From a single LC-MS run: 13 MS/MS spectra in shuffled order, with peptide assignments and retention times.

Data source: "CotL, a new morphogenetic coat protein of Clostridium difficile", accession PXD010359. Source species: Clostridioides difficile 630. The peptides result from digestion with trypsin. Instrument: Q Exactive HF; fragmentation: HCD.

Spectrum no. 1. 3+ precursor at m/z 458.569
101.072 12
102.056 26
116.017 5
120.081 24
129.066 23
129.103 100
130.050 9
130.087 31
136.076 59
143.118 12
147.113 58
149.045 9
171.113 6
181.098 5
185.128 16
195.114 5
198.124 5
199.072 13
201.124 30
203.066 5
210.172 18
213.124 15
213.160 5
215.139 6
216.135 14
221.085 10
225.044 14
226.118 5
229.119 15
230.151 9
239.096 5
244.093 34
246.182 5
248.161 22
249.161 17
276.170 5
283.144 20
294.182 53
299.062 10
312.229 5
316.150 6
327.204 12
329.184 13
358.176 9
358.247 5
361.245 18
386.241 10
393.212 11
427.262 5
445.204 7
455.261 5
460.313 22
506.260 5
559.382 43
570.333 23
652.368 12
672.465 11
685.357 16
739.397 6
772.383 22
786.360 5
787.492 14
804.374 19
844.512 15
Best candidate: SKGLSESDIYFK - very high, 99%
Peak annotations: 102.06 -> immonium E | 120.08 -> immonium F | 129.10 -> y1-H2O | 130.09 -> y1-NH3 | 136.08 -> immonium Y | 147.11 -> y1 | 198.12 -> b2-H2O | 216.14 -> b2 | 276.17 -> y2-H2O | 294.18 -> y2 | 316.15 -> internal SDI | 358.25 -> a4 | 386.24 -> b4 | 455.26 -> b5-H2O | 570.33 -> y4 | 685.36 -> y5 | 772.38 -> y6 | 786.36 -> b8-H2O | 804.37 -> b8
Further peaks fit a co-eluting peptide: AGDIVVITK [z=2] - 129.07 -> b2 | 244.09 -> b3 | 248.16 -> y2 | 361.25 -> y3 | 460.31 -> y4 | 559.38 -> y5 | 672.47 -> y6 | 787.49 -> y7 | 844.51 -> y8
Retention time: 44.3 min

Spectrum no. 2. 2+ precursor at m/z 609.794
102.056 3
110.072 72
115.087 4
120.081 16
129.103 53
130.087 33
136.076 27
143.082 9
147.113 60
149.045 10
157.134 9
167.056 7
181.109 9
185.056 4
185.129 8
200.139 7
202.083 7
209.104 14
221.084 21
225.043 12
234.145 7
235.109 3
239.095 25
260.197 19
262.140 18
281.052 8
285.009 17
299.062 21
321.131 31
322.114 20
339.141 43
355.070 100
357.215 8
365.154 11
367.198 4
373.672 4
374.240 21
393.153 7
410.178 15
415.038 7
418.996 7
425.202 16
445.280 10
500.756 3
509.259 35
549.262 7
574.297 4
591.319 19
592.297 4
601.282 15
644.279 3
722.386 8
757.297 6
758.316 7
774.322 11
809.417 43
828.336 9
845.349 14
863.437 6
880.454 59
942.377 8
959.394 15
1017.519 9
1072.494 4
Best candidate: SNHASNYANLK - very high, 99%
Peak annotations: 110.07 -> immonium H | 129.10 -> y1-H2O | 130.09 -> y1-NH3 | 136.08 -> immonium Y | 147.11 -> y1 | 181.11 -> internal HA-CO | 185.06 -> b2-NH3 | 202.08 -> b2 | 209.10 -> internal HA | 235.11 -> internal YA | 260.20 -> y2 | 321.13 -> b3-H2O | 322.11 -> b3-NH3 | 339.14 -> b3 | 357.22 -> y3-NH3 | 374.24 -> y3 | 393.15 -> b4-NH3 | 410.18 -> b4 | 445.28 -> y4 | 500.76 -> y9-NH3^2+ | 509.26 -> y9^2+ | 591.32 -> y5-NH3 | 601.28 -> prec-NH3^2+ | 722.39 -> y6 | 757.30 -> b7-NH3 | 774.32 -> b7 | 809.42 -> y7 | 828.34 -> b8-NH3 | 845.35 -> b8 | 863.44 -> y8-NH3 | 880.45 -> y8 | 942.38 -> b9-NH3 | 959.39 -> b9 | 1017.52 -> y9 | 1072.49 -> b10
Retention time: 17.7 min

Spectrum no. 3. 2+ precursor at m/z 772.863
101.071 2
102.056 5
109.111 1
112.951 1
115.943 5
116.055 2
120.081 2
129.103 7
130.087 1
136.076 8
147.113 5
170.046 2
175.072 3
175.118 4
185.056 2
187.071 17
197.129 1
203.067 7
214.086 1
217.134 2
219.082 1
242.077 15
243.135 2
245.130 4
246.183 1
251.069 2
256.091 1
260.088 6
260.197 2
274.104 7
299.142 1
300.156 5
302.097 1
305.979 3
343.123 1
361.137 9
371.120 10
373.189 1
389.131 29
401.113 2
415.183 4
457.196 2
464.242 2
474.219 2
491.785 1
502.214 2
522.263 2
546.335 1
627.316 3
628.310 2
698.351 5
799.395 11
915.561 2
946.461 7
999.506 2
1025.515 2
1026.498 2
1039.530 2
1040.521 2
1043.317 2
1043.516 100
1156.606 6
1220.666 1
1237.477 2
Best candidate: DSGEIPFTAYSTTR - very high, 99%
Peak annotations: 102.06 -> immonium E | 120.08 -> immonium F | 136.08 -> immonium Y | 175.07 -> a2 | 175.12 -> y1 | 185.06 -> b2-H2O | 187.07 -> internal GE | 203.07 -> b2 | 217.13 -> internal PF-CO | 242.08 -> b3-H2O | 243.14 -> internal EI | 245.13 -> internal PF | 256.09 -> internal SGE-H2O | 260.09 -> b3 | 274.10 -> internal SGE | 300.16 -> internal GEI | 361.14 -> a4 | 371.12 -> b4-H2O | 389.13 -> b4 | 464.24 -> y4 | 474.22 -> a5 | 502.21 -> b5 | 522.26 -> y9^2+ | 627.32 -> y5 | 698.35 -> y6 | 799.40 -> y7 | 946.46 -> y8 | 1025.52 -> y9-H2O | 1026.50 -> y9-NH3 | 1043.52 -> y9 | 1156.61 -> y10
Retention time: 64.4 min

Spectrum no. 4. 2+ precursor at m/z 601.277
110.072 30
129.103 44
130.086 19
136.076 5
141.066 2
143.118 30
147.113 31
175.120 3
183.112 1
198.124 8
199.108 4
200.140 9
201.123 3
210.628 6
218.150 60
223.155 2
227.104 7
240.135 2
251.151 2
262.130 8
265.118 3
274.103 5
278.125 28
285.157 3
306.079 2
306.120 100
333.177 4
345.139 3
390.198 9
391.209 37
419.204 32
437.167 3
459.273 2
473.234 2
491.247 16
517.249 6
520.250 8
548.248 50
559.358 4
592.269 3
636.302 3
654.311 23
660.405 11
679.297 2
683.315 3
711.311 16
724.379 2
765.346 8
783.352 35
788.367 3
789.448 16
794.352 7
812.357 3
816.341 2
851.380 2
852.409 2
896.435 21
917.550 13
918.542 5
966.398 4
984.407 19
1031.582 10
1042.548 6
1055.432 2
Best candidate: [Gln->pyro-Glu]-QGHLEYTGDAK - very high, 99%
Peak annotations: 110.07 -> immonium H | 129.10 -> y1-H2O | 130.09 -> y1-NH3 | 136.08 -> immonium Y | 141.07 -> a2 | 147.11 -> y1 | 200.14 -> y2-H2O | 201.12 -> y2-NH3 | 218.15 -> y2 | 223.16 -> internal HL-CO | 251.15 -> internal HL | 265.12 -> internal YT | 274.10 -> internal TGD | 278.13 -> a3 | 306.12 -> b3 | 333.18 -> y3 | 345.14 -> internal TGDA | 390.20 -> y4 | 391.21 -> a4 | 419.20 -> b4 | 437.17 -> internal YTGD | 473.23 -> y5-H2O | 491.25 -> y5 | 517.25 -> y9^2+ | 520.25 -> a5 | 548.25 -> b5 | 592.27 -> prec-H2O^2+ | 636.30 -> y6-H2O | 654.31 -> y6 | 683.32 -> a6 | 711.31 -> b6 | 765.35 -> y7-H2O | 783.35 -> y7 | 794.35 -> b7-H2O | 812.36 -> b7 | 896.44 -> y8 | 966.40 -> b9-H2O | 984.41 -> b9
Retention time: 28.9 min

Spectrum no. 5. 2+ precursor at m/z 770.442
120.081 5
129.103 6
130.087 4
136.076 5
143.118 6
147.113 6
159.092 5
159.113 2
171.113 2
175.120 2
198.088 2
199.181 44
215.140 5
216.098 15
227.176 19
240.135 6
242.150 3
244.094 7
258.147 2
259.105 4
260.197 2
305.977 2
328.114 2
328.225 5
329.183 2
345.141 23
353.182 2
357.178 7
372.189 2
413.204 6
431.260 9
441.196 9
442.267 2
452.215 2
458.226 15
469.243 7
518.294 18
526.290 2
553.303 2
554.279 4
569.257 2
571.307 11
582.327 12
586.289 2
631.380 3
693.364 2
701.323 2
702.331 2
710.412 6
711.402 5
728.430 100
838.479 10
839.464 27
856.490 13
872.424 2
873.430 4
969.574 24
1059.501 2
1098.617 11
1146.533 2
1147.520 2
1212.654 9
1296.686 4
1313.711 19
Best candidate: IITNELQPLSGNIK - very high, 99%
Peak annotations: 129.10 -> y1-H2O | 130.09 -> y1-NH3 | 147.11 -> y1 | 198.09 -> internal TN-H2O | 199.18 -> a2 | 215.14 -> internal IT | 216.10 -> internal TN | 227.18 -> b2 | 240.14 -> internal LSG-H2O | 242.15 -> internal LQ | 244.09 -> internal NE | 258.15 -> internal LSG | 259.11 -> internal SGN | 260.20 -> y2 | 328.23 -> b3 | 329.18 -> internal ITN | 345.14 -> internal TNE | 357.18 -> internal NEL | 372.19 -> internal LSGN | 431.26 -> y4 | 442.27 -> b4 | 458.23 -> internal ITNE | 469.24 -> internal PLSGN | 518.29 -> y5 | 553.30 -> b5-H2O | 554.28 -> b5-NH3 | 571.31 -> b5 | 582.33 -> internal PLSGNI | 631.38 -> y6 | 711.40 -> y7-NH3 | 728.43 -> y7 | 838.48 -> y8-H2O | 839.46 -> y8-NH3 | 856.49 -> y8 | 969.57 -> y9 | 1098.62 -> y10 | 1212.65 -> y11 | 1296.69 -> y12-NH3 | 1313.71 -> y12
Retention time: 67.0 min

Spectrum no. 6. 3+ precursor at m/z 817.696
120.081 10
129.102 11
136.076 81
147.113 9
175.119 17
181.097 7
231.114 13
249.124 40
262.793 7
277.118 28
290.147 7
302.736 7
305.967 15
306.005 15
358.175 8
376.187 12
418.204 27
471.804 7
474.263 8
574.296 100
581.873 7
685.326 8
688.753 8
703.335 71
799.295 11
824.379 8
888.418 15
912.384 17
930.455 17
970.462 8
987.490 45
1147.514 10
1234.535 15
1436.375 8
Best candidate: EFVYDGLEYTSC[Carbamidomethyl]GNLEGVQDR - very high, 99%
Peak annotations: 120.08 -> immonium F | 136.08 -> immonium Y | 175.12 -> y1 | 249.12 -> a2 | 277.12 -> b2 | 290.15 -> y2 | 358.18 -> b3-H2O | 376.19 -> b3 | 418.20 -> y3 | 574.30 -> y5 | 685.33 -> y6-H2O | 703.34 -> y6 | 824.38 -> b7 | 930.46 -> y8 | 970.46 -> y9-NH3 | 987.49 -> y9 | 1147.51 -> y10 | 1234.54 -> y11
Retention time: 76.0 min

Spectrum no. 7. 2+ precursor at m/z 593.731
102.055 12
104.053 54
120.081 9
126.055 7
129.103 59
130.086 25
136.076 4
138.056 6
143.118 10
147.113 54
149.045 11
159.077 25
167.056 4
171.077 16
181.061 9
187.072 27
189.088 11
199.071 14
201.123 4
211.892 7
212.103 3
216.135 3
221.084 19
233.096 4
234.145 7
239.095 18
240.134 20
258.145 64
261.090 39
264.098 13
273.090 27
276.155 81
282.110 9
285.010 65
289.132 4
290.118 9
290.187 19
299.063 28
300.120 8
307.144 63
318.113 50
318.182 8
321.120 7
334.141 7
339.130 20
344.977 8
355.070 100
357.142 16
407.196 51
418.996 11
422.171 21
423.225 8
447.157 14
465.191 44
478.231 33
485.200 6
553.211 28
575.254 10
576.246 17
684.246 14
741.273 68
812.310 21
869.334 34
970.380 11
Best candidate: ESTGAGMMDC[Carbamidomethyl]K - very high, 99%
Peak annotations: 102.06 -> a1 | 104.05 -> immonium M | 129.10 -> y1-H2O | 130.09 -> y1-NH3 | 147.11 -> y1 | 189.09 -> a2 | 199.07 -> b2-H2O | 289.13 -> y2-H2O | 290.12 -> y2-NH3 | 300.12 -> b3-H2O | 307.14 -> y2 | 357.14 -> b4-H2O | 422.17 -> y3 | 485.20 -> b6-H2O | 553.21 -> y4 | 684.25 -> y5 | 741.27 -> y6 | 812.31 -> y7 | 869.33 -> y8 | 970.38 -> y9
Retention time: 22.6 min

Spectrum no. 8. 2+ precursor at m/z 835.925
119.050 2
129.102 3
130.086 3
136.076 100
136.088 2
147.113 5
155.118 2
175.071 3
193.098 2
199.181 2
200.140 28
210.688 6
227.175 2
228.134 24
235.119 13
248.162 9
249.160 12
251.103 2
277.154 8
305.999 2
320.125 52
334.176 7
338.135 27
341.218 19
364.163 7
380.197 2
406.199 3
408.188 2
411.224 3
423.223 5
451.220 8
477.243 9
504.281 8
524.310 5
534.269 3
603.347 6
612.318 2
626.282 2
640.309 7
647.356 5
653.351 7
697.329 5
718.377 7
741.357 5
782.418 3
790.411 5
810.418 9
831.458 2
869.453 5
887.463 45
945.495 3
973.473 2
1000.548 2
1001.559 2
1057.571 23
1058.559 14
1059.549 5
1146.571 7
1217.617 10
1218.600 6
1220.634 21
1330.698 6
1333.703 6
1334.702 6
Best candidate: SSYLYGLPHELYTK - very high, 99%
Peak annotations: 129.10 -> y1-H2O | 130.09 -> y1-NH3 | 136.08 -> immonium Y | 147.11 -> y1 | 175.07 -> b2 | 235.12 -> internal PH | 248.16 -> y2 | 249.16 -> internal YL-CO | 251.10 -> internal SY | 277.15 -> internal YL | 320.13 -> b3-H2O | 334.18 -> internal LYG | 338.14 -> b3 | 364.16 -> internal PHE | 380.20 -> internal HEL | 406.20 -> internal ELY | 411.22 -> y3 | 423.22 -> a4 | 451.22 -> b4 | 477.24 -> internal LPHE | 524.31 -> y4 | 640.31 -> internal PHELY | 653.35 -> y5 | 741.36 -> internal PHELYT | 790.41 -> y6 | 869.45 -> y7-H2O | 887.46 -> y7 | 1000.55 -> y8 | 1057.57 -> y9 | 1220.63 -> y10
Further peaks fit a co-eluting peptide: NIILASNNLDVGSNVK [z=2] - 228.13 -> b2 | 341.22 -> b3 | 504.28 -> y5 | 603.35 -> y6 | 718.38 -> y7 | 831.46 -> y8 | 945.50 -> y9 | 1059.55 -> y10 | 1146.57 -> y11 | 1217.62 -> y12 | 1330.70 -> y13
Retention time: 66.2 min

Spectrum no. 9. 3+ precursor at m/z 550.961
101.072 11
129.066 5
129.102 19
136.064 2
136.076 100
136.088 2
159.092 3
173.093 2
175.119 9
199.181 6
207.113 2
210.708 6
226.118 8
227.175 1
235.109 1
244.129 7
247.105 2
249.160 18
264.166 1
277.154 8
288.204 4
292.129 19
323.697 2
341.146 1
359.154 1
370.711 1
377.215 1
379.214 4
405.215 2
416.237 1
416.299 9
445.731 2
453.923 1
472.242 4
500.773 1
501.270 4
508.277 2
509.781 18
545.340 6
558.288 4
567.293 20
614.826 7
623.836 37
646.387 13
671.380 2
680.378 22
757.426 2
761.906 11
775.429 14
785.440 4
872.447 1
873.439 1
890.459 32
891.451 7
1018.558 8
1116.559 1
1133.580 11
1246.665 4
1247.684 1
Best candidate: GAYLLDKDETEKIR - very high, 99%
Peak annotations: 101.07 -> a2 | 129.07 -> b2 | 136.08 -> immonium Y | 175.12 -> y1 | 199.18 -> internal LL-CO | 207.11 -> internal AY-CO | 227.18 -> internal LL | 235.11 -> internal AY | 244.13 -> internal DK | 249.16 -> internal YL-CO | 264.17 -> y4-H2O^2+ | 277.15 -> internal YL | 288.20 -> y2 | 292.13 -> b3 | 323.70 -> y5^2+ | 359.15 -> internal DKD | 377.22 -> a4 | 379.21 -> y6-H2O^2+ | 405.22 -> b4 | 416.30 -> y3 | 445.73 -> y7^2+ | 453.92 -> y11^3+ | 472.24 -> internal LDKD | 500.77 -> y8-H2O^2+ | 501.27 -> y8-NH3^2+ | 508.28 -> y12^3+ | 509.78 -> y8^2+ | 545.34 -> y4 | 558.29 -> y9-H2O^2+ | 567.29 -> y9^2+ | 614.83 -> y10-H2O^2+ | 623.84 -> y10^2+ | 646.39 -> y5 | 671.38 -> y11-H2O^2+ | 680.38 -> y11^2+ | 757.43 -> y6-H2O | 761.91 -> y12^2+ | 775.43 -> y6 | 872.45 -> y7-H2O | 873.44 -> y7-NH3 | 890.46 -> y7 | 1018.56 -> y8 | 1116.56 -> y9-NH3 | 1133.58 -> y9 | 1246.67 -> y10
Retention time: 38.3 min

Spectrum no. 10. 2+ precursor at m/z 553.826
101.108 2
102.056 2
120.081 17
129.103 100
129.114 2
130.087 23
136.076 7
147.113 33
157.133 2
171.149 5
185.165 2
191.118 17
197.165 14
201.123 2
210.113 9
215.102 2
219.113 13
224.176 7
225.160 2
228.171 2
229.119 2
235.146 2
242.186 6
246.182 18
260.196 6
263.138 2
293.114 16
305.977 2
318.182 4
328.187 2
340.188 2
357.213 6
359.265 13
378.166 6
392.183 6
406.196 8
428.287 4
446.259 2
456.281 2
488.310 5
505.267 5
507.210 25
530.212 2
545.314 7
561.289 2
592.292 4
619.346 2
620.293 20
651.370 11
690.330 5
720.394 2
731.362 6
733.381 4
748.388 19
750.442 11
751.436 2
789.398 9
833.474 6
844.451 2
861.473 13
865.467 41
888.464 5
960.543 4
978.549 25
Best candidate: KLDVYEIVK - very high, 99%
Peak annotations: 101.11 -> a1 | 102.06 -> immonium E | 129.10 -> y1-H2O | 130.09 -> y1-NH3 | 136.08 -> immonium Y | 147.11 -> y1 | 201.12 -> internal LD-CO | 215.10 -> internal DV | 224.18 -> b2-H2O | 225.16 -> b2-NH3 | 228.17 -> y2-H2O | 229.12 -> internal LD | 235.15 -> internal VY-CO | 242.19 -> b2 | 246.18 -> y2 | 263.14 -> internal VY | 293.11 -> internal YE | 328.19 -> internal LDV | 340.19 -> b3-NH3 | 357.21 -> b3 | 359.27 -> y3 | 378.17 -> internal DVY | 392.18 -> internal VYE | 406.20 -> internal YEI | 428.29 -> a4 | 456.28 -> b4 | 488.31 -> y4 | 505.27 -> internal VYEI | 507.21 -> internal DVYE | 545.31 -> prec-NH3^2+ | 619.35 -> b5 | 651.37 -> y5 | 720.39 -> a6 | 731.36 -> b6-NH3 | 748.39 -> b6 | 750.44 -> y6 | 833.47 -> a7 | 844.45 -> b7-NH3 | 861.47 -> b7 | 865.47 -> y7 | 960.54 -> b8 | 978.55 -> y8
Further peaks fit a co-eluting peptide: AFVVEDADIK [z=2] - 219.11 -> b2 | 260.20 -> y2 | 318.18 -> b3 | 446.26 -> y4 | 561.29 -> y5 | 690.33 -> y6 | 789.40 -> y7 | 888.46 -> y8
Retention time: 53.7 min

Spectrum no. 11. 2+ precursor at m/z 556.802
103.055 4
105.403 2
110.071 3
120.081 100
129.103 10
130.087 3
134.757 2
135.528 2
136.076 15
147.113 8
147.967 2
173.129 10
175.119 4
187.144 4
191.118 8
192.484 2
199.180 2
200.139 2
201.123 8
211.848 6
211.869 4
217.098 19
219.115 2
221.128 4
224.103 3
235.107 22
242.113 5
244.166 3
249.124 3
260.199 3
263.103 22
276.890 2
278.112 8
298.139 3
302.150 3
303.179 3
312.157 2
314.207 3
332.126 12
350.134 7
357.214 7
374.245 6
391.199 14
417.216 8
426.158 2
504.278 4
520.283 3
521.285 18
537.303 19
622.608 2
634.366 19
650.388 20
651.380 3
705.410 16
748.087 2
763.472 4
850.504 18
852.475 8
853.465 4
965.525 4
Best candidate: FDSLIYNLK - very high, 99%
Peak annotations: 120.08 -> immonium F | 129.10 -> y1-H2O | 130.09 -> y1-NH3 | 136.08 -> immonium Y | 147.11 -> y1 | 173.13 -> internal SL-CO | 201.12 -> internal SL | 235.11 -> a2 | 260.20 -> y2 | 263.10 -> b2 | 278.11 -> internal YN | 314.21 -> internal SLI | 332.13 -> b3-H2O | 350.13 -> b3 | 357.21 -> y3-NH3 | 374.25 -> y3 | 391.20 -> internal IYN | 537.30 -> y4 | 650.39 -> y5 | 763.47 -> y6 | 850.50 -> y7 | 965.53 -> y8
Retention time: 69.9 min

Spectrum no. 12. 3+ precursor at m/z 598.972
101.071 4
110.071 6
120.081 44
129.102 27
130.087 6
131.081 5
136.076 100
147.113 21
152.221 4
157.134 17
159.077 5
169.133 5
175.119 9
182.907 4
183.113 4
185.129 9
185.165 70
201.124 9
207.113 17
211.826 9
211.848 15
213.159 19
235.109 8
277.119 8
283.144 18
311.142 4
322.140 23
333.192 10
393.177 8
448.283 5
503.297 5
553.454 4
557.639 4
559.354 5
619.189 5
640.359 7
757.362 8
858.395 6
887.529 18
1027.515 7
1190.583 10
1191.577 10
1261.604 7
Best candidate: VISAYAYC[Carbamidomethyl]NLHGLWK - very high, 99%
Peak annotations: 110.07 -> immonium H | 129.10 -> y1-H2O | 130.09 -> y1-NH3 | 131.08 -> internal SA-CO | 136.08 -> immonium Y | 147.11 -> y1 | 159.08 -> internal SA | 183.11 -> internal IS-H2O | 185.17 -> a2 | 201.12 -> internal IS | 207.11 -> internal AY-CO | 213.16 -> b2 | 235.11 -> internal AY | 322.14 -> internal SAY | 333.19 -> y2 | 393.18 -> internal SAYA | 503.30 -> y4 | 640.36 -> y5 | 1027.52 -> y8 | 1190.58 -> y9 | 1191.58 -> y9 13C | 1261.60 -> y10
Retention time: 76.7 min

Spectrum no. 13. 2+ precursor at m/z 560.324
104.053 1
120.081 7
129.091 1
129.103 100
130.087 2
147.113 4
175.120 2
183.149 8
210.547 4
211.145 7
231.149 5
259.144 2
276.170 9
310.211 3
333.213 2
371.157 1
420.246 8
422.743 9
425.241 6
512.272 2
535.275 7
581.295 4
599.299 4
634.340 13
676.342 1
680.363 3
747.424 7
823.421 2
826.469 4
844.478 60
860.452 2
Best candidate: FKPLVDSSVK - very high, 99%
Peak annotations: 120.08 -> immonium F | 129.10 -> y1-H2O | 130.09 -> y1-NH3 | 147.11 -> y1 | 183.15 -> internal PL-CO | 211.15 -> internal PL | 259.14 -> b2-NH3 | 276.17 -> b2 | 310.21 -> internal PLV | 333.21 -> y3 | 420.25 -> y4 | 422.74 -> y8^2+ | 425.24 -> internal PLVD | 512.27 -> internal PLVDS | 535.28 -> y5 | 634.34 -> y6 | 747.42 -> y7 | 826.47 -> y8-H2O | 844.48 -> y8
Retention time: 36.8 min